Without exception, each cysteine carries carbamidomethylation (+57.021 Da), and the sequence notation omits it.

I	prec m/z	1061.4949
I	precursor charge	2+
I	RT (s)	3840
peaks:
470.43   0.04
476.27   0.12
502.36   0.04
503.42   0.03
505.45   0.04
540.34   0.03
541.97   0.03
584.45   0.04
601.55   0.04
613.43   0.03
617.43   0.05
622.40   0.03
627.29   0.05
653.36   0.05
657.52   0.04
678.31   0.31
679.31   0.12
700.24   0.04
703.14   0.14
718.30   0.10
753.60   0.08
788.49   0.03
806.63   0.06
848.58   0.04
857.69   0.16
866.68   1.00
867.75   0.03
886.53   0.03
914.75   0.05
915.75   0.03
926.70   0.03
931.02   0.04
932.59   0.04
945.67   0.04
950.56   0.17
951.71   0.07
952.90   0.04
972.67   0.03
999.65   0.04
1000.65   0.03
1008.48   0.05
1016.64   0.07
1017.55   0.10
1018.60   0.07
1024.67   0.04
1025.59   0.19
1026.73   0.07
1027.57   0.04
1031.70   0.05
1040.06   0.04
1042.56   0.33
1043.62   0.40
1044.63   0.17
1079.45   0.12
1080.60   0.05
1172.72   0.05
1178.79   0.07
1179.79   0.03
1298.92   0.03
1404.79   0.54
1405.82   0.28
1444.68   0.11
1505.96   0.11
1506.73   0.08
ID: FAGDPETPEVEGSKPWYGR (confidence 0.99)
PTMs: none; Error: -2.4 ppm; Matched intensity: 71%; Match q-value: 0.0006; Peptide ends: one end was not made by the enzyme; Order not shown by the fragments: F1-D4, P5-E6, P8-E9, G12-S13, P15-R19
Matched peaks: 470.43 -> b5-H2O, 540.34 -> y9^2+, 617.43 -> b6, 678.31 -> y5, 679.31 -> y5 M+1, 700.24 -> b7-H2O, 703.14 -> y12^2+, 718.30 -> b7, 753.60 -> y13^2+, 788.49 -> y6-H2O, 806.63 -> y6, 857.69 -> y15-H2O^2+, 866.68 -> y15^2+, 932.59 -> y8-H2O, 950.56 -> y8, 951.71 -> y8 M+1, 1025.59 -> b10-H2O, 1026.73 -> b10-H2O M+1, 1043.62 -> b10, 1044.63 -> b10 M+1, 1079.45 -> y9, 1080.60 -> y9 M+1, 1172.72 -> b11, 1178.79 -> y10, 1179.79 -> y10 M+1, 1404.79 -> y12, 1405.82 -> y12 M+1, 1444.68 -> b14, 1505.96 -> y13

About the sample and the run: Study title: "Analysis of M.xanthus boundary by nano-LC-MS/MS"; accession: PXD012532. The sample under study is from Myxococcus xanthus DK 1622. Proteolytic enzyme: trypsin. Run on LTQ Orbitrap Velos, fragmented with CID. Fragment tolerance: 0.5 m/z.